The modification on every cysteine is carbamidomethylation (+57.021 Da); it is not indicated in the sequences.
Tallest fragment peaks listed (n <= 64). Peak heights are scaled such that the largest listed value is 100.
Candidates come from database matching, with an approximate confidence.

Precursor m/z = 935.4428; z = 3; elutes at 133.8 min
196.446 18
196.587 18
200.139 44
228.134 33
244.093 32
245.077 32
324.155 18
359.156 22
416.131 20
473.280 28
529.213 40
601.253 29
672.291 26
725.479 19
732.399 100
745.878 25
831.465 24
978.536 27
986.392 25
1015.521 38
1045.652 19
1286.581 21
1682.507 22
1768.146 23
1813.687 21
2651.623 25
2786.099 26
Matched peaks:
y7	732.40
b3	244.09
y4	473.28
y9	978.54
y8	831.47
internal-DKD	359.16
Proposed sequence: GEGAELVWDKDDPPAMDFVTSAANLR
Confidence: tentative
Neutral mass: 2803.307 Da

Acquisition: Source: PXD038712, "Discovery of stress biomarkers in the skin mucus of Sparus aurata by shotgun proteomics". In terms of species, the sample is from Sparus aurata. Experimental condition: material: skin mucus; treatment: hypoxia. Enzyme: trypsin. Source instrument: Q Exactive.